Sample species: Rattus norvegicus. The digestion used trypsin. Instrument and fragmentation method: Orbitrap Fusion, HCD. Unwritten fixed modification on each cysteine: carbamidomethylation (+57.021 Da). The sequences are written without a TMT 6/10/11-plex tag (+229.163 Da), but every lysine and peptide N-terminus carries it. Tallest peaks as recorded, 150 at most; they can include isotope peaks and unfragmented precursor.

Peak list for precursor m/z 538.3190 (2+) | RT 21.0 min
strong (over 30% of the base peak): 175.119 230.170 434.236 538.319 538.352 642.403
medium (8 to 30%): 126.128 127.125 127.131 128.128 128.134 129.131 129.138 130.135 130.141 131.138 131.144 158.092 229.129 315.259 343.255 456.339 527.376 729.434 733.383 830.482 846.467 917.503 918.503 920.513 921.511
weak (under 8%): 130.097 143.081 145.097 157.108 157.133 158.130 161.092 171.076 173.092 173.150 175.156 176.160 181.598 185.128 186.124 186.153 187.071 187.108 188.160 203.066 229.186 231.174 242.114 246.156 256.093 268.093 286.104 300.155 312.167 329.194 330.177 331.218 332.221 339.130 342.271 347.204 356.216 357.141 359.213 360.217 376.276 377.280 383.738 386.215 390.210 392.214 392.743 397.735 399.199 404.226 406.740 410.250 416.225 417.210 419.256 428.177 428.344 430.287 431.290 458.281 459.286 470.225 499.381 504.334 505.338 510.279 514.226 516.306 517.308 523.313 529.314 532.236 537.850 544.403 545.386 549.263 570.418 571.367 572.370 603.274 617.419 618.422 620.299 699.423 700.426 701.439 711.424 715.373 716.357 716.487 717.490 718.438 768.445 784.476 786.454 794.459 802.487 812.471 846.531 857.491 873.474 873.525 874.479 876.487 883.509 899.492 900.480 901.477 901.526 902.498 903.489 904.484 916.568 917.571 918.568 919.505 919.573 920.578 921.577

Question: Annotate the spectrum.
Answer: 175.119: y1 +R | 246.156: y2 +A | 347.204: y3 +T | 434.236: y4 +S | 549.263: y5 +D | 620.299: y6 +A | 733.383: y7 +L | 343.255: b1 +L | 456.339: b2 +L | 527.376: b3 +A | 642.403: b4 +D | 729.434: b5 +S | 830.482: b6 +T | 901.526: b7 +A | 157.108: y1-18 | 158.092: y1-17 | 229.129: y2-17 | 329.194: y3-18 | 330.177: y3-17 | 416.225: y4-18 | 417.210: y4-17 | 532.236: y5-17 | 603.274: y6-17 | 715.373: y7-18 | 716.357: y7-17 | 711.424: b5-18 | 812.471: b6-18 | 883.509: b7-18 | 315.259: a1 | 428.344: a2 | 499.381: a3 | 701.439: a5 | 802.487: a6 | 873.525: a7 | 529.314: precursor-18^2 | 538.319: precursor^2 | 145.097: internal-TA-28 | 157.133: internal-LA-28 | 173.092: internal-TA | 185.128: internal-LA | 187.071: internal-AD | 203.066: internal-DS | 300.155: internal-LAD | 230.170: cleaved tag | 126.128: reporter | 127.125: reporter | 127.131: reporter | 128.128: reporter | 128.134: reporter | 129.131: reporter | 129.138: reporter | 130.135: reporter | 130.141: reporter | 131.138: reporter | 131.144: reporter | 231.174: cleaved tag+i

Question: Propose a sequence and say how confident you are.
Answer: LLADSTAR [very high]

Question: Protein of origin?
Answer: Talin 2 (Tln2, D3ZA84), residues 867 to 874.

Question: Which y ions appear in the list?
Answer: y1, y2, y3, y4, y5, y6 and y7.